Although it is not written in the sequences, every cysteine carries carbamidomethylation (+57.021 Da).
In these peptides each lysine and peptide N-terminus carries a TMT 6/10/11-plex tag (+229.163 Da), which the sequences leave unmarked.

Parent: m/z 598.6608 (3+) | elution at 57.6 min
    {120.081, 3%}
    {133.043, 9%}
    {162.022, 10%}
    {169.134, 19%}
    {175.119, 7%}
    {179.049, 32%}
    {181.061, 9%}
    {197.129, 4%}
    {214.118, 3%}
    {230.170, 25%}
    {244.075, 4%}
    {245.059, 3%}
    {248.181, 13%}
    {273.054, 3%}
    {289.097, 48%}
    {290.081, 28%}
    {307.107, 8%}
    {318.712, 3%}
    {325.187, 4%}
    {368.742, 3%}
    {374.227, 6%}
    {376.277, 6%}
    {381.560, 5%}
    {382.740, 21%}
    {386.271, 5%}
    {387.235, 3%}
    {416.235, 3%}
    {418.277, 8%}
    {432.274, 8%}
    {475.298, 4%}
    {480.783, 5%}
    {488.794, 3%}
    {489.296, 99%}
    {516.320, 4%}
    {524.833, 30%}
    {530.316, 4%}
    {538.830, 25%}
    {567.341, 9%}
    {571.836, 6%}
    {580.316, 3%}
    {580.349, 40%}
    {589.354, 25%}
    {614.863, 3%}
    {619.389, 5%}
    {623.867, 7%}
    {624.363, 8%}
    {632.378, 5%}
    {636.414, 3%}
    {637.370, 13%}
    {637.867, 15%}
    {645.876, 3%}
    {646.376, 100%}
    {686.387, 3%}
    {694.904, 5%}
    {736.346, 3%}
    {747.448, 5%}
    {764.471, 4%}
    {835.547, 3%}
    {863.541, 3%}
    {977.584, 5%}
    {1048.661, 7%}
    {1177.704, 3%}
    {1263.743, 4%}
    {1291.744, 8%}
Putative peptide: RHLQVNVTNPVQC, confident, 99%
Modified residues: only the fixed ones | Chemical formula: C73[13C]4H129N24[15N]O22S | Calculated mass: 1792.9569 Da | Explained intensity: 77% | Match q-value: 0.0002 | From protein: Unconventional myosin-Id (Myo1d, Q5SYD0) | Specificity: one end was not made by the enzyme
Peak identities:
133.043,immonium C(cam)
169.134,internal PV-CO
179.049,y1
197.129,internal PV
214.118,internal VN
230.170,tag ion
289.097,y2-H2O
290.081,y2-NH3
307.107,y2
318.712,b3^2+
325.187,internal PVQ
374.227,b4-NH3^2+
382.740,b4^2+
386.271,b1
432.274,b5^2+
480.783,b6-NH3^2+
489.296,b6^2+
530.316,b7-NH3^2+
538.830,b7^2+
580.349,b8-H2O^2+
589.354,b8^2+
619.389,b3-NH3
636.414,b3
637.370,b9-H2O^2+
637.867,b9-NH3^2+
646.376,b9^2+
686.387,b10-NH3^2+
694.904,b10^2+
747.448,b4-NH3
764.471,b4
835.547,a5
863.541,b5
977.584,b6
1177.704,b8
1263.743,a9
1291.744,b9

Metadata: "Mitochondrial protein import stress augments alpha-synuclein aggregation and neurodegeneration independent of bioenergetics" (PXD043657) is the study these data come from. Organism(s): Mus musculus. Sample details: material: spinal cord, Triton X-100 insoluble fraction; extract: 0.5% Triton X-100 insoluble fraction. Proteins were cut into peptides with trypsin. The spectra were recorded on Orbitrap Fusion Lumos.